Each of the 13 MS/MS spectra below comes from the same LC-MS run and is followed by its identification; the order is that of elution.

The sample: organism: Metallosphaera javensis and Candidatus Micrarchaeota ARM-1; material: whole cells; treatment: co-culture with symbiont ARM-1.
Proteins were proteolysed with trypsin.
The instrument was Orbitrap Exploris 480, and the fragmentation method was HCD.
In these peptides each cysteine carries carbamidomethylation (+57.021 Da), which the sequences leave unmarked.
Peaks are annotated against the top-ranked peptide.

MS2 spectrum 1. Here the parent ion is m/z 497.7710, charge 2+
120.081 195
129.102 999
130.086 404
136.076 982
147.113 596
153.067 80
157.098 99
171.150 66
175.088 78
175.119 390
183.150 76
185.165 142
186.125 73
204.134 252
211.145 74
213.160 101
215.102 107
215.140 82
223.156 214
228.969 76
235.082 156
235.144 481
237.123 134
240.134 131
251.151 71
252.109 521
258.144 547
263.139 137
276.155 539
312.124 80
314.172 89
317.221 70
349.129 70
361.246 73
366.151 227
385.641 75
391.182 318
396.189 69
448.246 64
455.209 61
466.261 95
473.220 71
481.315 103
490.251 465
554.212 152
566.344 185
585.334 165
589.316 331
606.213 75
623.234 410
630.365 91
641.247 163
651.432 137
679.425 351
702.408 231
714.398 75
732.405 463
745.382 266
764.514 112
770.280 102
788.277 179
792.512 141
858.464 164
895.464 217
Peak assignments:
* 147.113 = y1+ +K
* 361.246 = y3+ +TL
* 585.334 = y5+ +SH
* 732.405 = y6+ +F
* 895.464 = y7+ +Y
* 448.246 = y7++
* 263.139 = b2+ +VY
* 129.102 = y1-H2O+
* 130.086 = y1-NH3+
* 714.398 = y6-H2O+
* 235.144 = a2+
* 120.081 = imm F
* 136.076 = imm Y
Sequence: VYFSHTLK
Posterior probability: 0.95
Explained intensity: 35%

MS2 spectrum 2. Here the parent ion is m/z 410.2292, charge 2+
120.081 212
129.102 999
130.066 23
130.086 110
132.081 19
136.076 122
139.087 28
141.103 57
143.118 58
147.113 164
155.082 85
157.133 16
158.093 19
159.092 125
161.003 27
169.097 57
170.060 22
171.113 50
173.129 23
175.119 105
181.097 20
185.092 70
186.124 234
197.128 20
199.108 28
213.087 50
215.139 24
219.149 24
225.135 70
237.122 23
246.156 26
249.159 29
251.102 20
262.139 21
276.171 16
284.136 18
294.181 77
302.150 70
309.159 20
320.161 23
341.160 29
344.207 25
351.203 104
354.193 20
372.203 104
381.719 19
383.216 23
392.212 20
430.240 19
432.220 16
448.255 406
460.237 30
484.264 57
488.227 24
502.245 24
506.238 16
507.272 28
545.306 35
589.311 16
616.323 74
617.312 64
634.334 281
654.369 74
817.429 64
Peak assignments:
* 147.113 = y1+ +K
* 294.181 = y2+ +F
* 351.203 = y3+ +G
* 448.255 = y4+ +P
* 634.334 = y5+ +W
* 381.719 = y6++ +K
* 186.124 = b2+ +GK
* 372.203 = b3+ +W
* 129.102 = y1-H2O+
* 130.086 = y1-NH3+
* 276.171 = y2-H2O+
* 617.312 = y5-NH3+
* 309.159 = y5-NH3++
* 169.097 = b2-NH3+
* 354.193 = b3-H2O+
* 344.207 = a3+
* 155.082 = internal-PG
* 302.150 = internal-PGF
* 341.160 = internal-WPG
* 488.227 = internal-WPGF
* 120.081 = imm F
* 159.092 = imm W
Sequence: GKWPGFK
Posterior probability: 0.99
Explained intensity: 68%

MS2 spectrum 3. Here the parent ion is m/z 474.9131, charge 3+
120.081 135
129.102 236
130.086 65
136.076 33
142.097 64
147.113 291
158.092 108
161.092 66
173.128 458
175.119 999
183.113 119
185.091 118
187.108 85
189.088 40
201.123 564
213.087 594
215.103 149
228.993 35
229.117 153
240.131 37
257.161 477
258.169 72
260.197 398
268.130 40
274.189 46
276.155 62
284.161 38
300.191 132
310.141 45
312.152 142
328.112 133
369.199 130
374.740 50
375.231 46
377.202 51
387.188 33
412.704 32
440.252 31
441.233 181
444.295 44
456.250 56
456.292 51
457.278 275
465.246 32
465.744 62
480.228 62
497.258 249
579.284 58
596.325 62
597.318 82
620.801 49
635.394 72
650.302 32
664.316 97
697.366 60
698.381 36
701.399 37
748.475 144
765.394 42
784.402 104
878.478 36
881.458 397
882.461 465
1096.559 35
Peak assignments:
* 175.119 = y1+ +R
* 765.394 = y6+
* 878.478 = y7+ +L
* 441.233 = y11+++
* 189.088 = b2+ +TS
* 158.092 = y1-NH3+
* 701.399 = y6-CH4SO+
* 161.092 = a2+
Sequence: TSEQVLSLM[+15.9949]KDR
Posterior probability: 0.90
Explained intensity: 17%

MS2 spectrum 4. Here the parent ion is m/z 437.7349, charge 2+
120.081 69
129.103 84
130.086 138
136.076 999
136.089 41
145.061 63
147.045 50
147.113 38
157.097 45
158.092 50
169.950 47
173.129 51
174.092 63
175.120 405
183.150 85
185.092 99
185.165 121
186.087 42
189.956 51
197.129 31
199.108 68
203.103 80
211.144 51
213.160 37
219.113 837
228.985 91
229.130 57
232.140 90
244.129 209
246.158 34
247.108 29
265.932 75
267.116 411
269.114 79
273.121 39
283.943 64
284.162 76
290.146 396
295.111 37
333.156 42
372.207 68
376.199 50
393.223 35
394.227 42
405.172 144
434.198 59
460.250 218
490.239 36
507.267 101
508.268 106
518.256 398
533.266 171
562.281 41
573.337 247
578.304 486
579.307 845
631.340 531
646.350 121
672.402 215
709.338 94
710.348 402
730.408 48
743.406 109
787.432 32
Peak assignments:
* 175.120 = y1+ +R
* 290.146 = y2+ +D
* 405.172 = y3+ +D
* 518.256 = y4+ +L
* 631.340 = y5+ +I
* 730.408 = y6+ +V
* 787.432 = y7+ +G
* 145.061 = b2+ +SG
* 244.129 = b3+ +V
* 158.092 = y1-NH3+
* 273.121 = y2-NH3+
Sequence: SGVILDDR
Posterior probability: 0.99
Explained intensity: 23%

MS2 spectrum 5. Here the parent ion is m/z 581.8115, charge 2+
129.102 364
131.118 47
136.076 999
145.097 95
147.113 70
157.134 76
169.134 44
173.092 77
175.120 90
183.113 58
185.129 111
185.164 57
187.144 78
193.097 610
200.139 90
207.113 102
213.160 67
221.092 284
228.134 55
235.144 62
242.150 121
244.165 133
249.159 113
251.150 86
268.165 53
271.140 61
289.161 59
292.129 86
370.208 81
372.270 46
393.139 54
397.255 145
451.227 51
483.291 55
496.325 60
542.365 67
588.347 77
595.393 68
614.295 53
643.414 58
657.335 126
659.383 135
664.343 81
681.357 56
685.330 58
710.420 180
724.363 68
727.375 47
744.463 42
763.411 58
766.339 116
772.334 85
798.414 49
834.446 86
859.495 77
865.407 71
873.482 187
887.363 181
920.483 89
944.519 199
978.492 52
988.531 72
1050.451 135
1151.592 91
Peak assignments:
* 147.113 = y1+ +K
* 766.339 = y7+
* 865.407 = y8+ +V
* 978.492 = y9+ +L
* 185.129 = b2+ +IA
* 129.102 = y1-H2O+
* 157.134 = a2+
Sequence: IALVMNAESSK
Posterior probability: 0.90
Explained intensity: 12%

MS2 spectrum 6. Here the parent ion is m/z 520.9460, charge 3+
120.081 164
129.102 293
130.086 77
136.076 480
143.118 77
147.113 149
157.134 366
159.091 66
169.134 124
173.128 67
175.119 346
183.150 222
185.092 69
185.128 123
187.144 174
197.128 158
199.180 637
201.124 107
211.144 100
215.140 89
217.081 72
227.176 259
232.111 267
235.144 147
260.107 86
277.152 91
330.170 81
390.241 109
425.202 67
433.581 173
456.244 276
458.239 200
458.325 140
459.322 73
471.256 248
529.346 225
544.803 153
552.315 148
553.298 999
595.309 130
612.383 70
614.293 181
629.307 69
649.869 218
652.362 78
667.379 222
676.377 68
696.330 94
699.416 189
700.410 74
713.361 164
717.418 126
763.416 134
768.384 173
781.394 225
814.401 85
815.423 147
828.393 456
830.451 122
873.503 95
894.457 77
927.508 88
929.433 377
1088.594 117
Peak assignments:
* 175.119 = y1+ +R
* 529.346 = y5+
* 676.377 = y6+ +M[+15.9949]
* 763.416 = y7+ +S
* 894.457 = y8+ +M
* 471.256 = b4+
* 667.379 = b6+ +PV
* 612.383 = y6-CH4SO+
* 699.416 = y7-CH4SO+
* 830.451 = y8-CH4SO+
* 781.394 = b7-NH3+
Sequence: KENVPVMSM[+15.9949]AGLIR
Posterior probability: 0.90
Explained intensity: 17%

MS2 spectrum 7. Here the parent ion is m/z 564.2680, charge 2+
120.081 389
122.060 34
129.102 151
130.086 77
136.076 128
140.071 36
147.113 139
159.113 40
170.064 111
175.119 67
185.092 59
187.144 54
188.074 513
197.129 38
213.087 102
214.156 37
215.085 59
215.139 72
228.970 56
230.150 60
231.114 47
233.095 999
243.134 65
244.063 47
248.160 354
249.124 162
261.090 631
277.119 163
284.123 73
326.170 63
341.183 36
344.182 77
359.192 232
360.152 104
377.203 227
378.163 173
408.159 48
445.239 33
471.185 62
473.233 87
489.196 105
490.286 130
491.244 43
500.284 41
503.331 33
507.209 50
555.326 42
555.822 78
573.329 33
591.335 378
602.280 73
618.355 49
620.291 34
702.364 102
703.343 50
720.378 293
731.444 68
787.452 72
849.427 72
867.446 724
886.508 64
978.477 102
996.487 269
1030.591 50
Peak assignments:
* 147.113 = y1+ +K
* 248.160 = y2+ +T
* 377.203 = y3+ +E
* 490.286 = y4+ +I
* 591.335 = y5+ +T
* 720.378 = y6+ +E
* 867.446 = y7+ +F
* 996.487 = y8+ +E
* 261.090 = b2+ +ME
* 408.159 = b3+ +F
* 129.102 = y1-H2O+
* 130.086 = y1-NH3+
* 230.150 = y2-H2O+
* 359.192 = y3-H2O+
* 573.329 = y5-H2O+
* 702.364 = y6-H2O+
* 849.427 = y7-H2O+
* 978.477 = y8-H2O+
* 233.095 = a2+
* 187.144 = internal-TI-CO
* 197.129 = internal-TI-H2O
* 215.139 = internal-TI
* 243.134 = internal-IE
* 249.124 = internal-EF-CO
* 277.119 = internal-EF
* 326.170 = internal-ETI-H2O
* 344.182 = internal-ETI
* 378.163 = internal-FET
* 507.209 = internal-EFET
* 120.081 = imm F
Sequence: MEFETIETK
Posterior probability: 0.99
Explained intensity: 71%

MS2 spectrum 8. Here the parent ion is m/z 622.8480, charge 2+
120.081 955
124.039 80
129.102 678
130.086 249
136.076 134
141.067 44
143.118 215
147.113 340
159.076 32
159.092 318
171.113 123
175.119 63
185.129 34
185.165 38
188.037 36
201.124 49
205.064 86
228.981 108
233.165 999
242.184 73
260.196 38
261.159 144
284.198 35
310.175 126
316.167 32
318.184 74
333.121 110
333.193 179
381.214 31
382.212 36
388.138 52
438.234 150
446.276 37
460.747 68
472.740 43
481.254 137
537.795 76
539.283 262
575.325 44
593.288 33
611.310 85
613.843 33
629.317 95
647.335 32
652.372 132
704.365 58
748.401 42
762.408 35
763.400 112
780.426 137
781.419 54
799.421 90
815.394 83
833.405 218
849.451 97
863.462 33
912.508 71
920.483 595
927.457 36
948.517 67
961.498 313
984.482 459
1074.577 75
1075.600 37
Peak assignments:
* 147.113 = y1+ +K
* 333.193 = y2+ +W
* 446.276 = y3+ +L
* 575.325 = y4+ +E
* 704.365 = y5+ +E
* 833.405 = y6+ +E
* 961.498 = y7+ +K
* 481.254 = y7++
* 1074.577 = y8+ +I
* 537.795 = y8++
* 171.113 = b2+ +GL
* 284.198 = b3+ +I
* 799.421 = b7+
* 912.508 = b8+ +L
* 129.102 = y1-H2O+
* 130.086 = y1-NH3+
* 316.167 = y2-NH3+
* 815.394 = y6-H2O+
* 472.740 = y7-NH3++
* 652.372 = b6-H2O+
* 143.118 = a2+
* 613.843 = precursor-H2O++
* 388.138 = internal-EEE
* 159.092 = imm W
Sequence: GLIKEEELWK
Posterior probability: 0.99
Explained intensity: 39%

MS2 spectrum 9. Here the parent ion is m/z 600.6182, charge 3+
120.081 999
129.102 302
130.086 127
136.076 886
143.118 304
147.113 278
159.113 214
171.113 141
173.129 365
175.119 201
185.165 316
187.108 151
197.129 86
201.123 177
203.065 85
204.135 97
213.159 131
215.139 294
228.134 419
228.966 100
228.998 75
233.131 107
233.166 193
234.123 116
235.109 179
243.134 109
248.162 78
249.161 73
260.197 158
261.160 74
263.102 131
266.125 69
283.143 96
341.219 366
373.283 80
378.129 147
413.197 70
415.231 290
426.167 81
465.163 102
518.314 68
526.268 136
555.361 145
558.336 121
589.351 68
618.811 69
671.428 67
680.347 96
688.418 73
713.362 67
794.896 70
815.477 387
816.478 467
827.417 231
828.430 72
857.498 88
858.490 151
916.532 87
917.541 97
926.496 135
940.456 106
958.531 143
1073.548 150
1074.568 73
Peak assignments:
* 147.113 = y1+ +K
* 204.135 = y2+ +G
* 415.231 = y4+ +PN
* 680.347 = y6+ +HQ
* 827.417 = y7+ +F
* 1073.548 = y9+ +FV
* 618.811 = y10++ +Y
* 187.108 = b2+ +VS
* 129.102 = y1-H2O+
* 130.086 = y1-NH3+
* 526.268 = y5-NH3+
* 159.113 = a2+
* 378.129 = internal-DFD
* 426.167 = internal-FDY
* 465.163 = internal-SDFD
* 120.081 = imm F
* 136.076 = imm Y
Sequence: VSDFDYFVFHQPNGK
Posterior probability: 0.99
Explained intensity: 38%

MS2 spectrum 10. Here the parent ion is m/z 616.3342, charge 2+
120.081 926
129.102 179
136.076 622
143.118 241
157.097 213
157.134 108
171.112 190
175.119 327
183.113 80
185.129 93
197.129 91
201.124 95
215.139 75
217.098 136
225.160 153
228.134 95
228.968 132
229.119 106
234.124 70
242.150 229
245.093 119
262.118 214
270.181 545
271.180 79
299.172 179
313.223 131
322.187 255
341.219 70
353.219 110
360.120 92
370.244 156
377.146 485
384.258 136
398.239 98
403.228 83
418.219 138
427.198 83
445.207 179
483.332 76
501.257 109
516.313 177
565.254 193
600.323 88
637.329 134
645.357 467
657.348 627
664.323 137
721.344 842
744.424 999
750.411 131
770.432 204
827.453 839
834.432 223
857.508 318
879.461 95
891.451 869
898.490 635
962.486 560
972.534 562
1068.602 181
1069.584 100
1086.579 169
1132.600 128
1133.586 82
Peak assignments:
* 175.119 = y1+ +R
* 418.219 = y3+ +GW
* 565.254 = y4+ +M[+15.9949]
* 664.323 = y5+ +V
* 721.344 = y6+ +G
* 834.432 = y7+ +L
* 891.451 = y8+ +G
* 962.486 = y9+ +A
* 1132.600 = y11+ +GL
* 157.097 = b2+ +VG
* 270.181 = b3+ +L
* 341.219 = b4+ +A
* 398.239 = b5+ +G
* 501.257 = y4-CH4SO+
* 600.323 = y5-CH4SO+
* 657.348 = y6-CH4SO+
* 770.432 = y7-CH4SO+
* 827.453 = y8-CH4SO+
* 898.490 = y9-CH4SO+
* 129.102 = a2+
* 313.223 = a4+
* 370.244 = a5+
* 228.134 = internal-GLG
* 242.150 = internal-GLA
* 299.172 = internal-GLAG
Sequence: VGLAGLGVM[+15.9949]GWR
Posterior probability: 0.99
Explained intensity: 48%

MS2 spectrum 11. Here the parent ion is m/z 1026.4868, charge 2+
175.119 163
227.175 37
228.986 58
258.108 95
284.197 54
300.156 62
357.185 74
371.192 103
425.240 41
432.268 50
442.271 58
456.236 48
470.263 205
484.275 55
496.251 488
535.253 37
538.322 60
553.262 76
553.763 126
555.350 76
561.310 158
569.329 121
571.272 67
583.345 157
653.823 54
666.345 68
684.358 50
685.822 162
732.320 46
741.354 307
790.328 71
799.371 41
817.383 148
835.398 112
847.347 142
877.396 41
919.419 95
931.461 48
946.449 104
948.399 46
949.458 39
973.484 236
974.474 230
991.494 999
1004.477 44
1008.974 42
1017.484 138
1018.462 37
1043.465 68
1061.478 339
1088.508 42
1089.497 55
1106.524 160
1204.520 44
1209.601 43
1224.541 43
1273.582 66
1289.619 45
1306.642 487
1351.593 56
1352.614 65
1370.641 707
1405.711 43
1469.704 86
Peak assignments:
* 175.119 = y1+ +R
* 432.268 = y3+ +TR
* 561.310 = y4+ +E
* 991.494 = y8+
* 1106.524 = y9+ +D
* 553.763 = y9++
* 741.354 = y12++ +LFD
* 919.419 = y16++
* 571.272 = b6+
* 684.358 = b7+ +L
* 946.449 = b9+ +FD
* 1061.478 = b10+ +D
* 973.484 = y8-H2O+
* 974.474 = y8-NH3+
* 1088.508 = y9-H2O+
* 1089.497 = y9-NH3+
* 1204.520 = y10-NH3+
* 1351.593 = y11-NH3+
* 553.262 = b6-H2O+
* 666.345 = b7-H2O+
* 1043.465 = b10-H2O+
* 1017.484 = precursor-H2O++
Sequence: LTGPSDLFDDPAFDETRR
Posterior probability: 0.99
Explained intensity: 45%
Apparently also in the isolation window: ILGEAVVPPNYSGNFM[+15.9949]TVK, charge 2, m/z 1026.53; its peaks: b2+ 227.175, b3+ 284.197, b5+ 484.275, b6+ 583.345, y11+ 1273.582, y12+ 1370.641, y13+ 1469.704

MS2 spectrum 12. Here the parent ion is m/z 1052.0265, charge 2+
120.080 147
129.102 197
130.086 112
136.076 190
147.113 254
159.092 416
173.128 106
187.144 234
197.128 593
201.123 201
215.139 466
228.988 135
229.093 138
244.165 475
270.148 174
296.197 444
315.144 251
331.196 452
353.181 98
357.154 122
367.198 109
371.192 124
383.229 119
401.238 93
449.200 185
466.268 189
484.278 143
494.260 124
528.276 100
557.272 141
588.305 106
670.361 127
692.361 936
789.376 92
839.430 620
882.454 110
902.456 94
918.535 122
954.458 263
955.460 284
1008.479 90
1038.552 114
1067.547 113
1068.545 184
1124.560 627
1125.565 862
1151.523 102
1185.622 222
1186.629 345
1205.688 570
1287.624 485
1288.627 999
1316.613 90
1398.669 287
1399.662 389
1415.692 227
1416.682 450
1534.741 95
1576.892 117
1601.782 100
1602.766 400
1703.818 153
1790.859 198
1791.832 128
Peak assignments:
* 147.113 = y1+ +K
* 244.165 = y2+ +P
* 331.196 = y3+ +S
* 494.260 = y4+ +Y
* 692.361 = y6+ +PT
* 839.430 = y7+ +F
* 954.458 = y8+ +D
* 1067.547 = y9+ +L
* 1124.560 = y10+ +G
* 1287.624 = y11+ +Y
* 1415.692 = y12+ +Q
* 215.139 = b2+ +IT
* 401.238 = b4+ +VS
* 129.102 = y1-H2O+
* 130.086 = y1-NH3+
* 1398.669 = y12-NH3+
* 197.128 = b2-H2O+
* 296.197 = b3-H2O+
* 383.229 = b4-H2O+
* 484.278 = b5-H2O+
* 670.361 = b6-H2O+
* 187.144 = a2+
* 173.128 = internal-TV-CO
* 201.123 = internal-TV
* 315.144 = internal-WQ
* 449.200 = internal-YGLD
* 120.080 = imm F
* 136.076 = imm Y
* 159.092 = imm W
* 955.460 = y8+ M+1
* 1125.565 = y10+ M+1
* 1399.662 = y12-NH3+ M+1
Sequence: ITVSTWQYGLDFPTYSPK
Posterior probability: 0.99
Explained intensity: 63%

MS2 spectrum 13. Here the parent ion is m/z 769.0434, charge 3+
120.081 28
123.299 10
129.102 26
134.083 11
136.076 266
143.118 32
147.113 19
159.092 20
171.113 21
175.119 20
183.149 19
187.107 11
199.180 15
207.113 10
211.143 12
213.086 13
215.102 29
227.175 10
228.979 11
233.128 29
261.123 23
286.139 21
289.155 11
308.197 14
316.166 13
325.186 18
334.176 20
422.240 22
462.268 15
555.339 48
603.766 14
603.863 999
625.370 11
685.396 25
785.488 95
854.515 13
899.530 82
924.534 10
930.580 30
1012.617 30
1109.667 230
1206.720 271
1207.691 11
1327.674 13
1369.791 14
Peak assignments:
* 147.113 = y1+ +K
* 625.370 = y5+
* 924.534 = y7+ +WI
* 1327.674 = y11+
* 215.102 = b2+ +VD
* 286.139 = b3+ +A
* 129.102 = y1-H2O+
* 187.107 = a2+
* 136.076 = imm Y
* 159.092 = imm W
Sequence: VDAYLTEWNSSDWIHEVIK
Posterior probability: 0.90
Explained intensity: 16%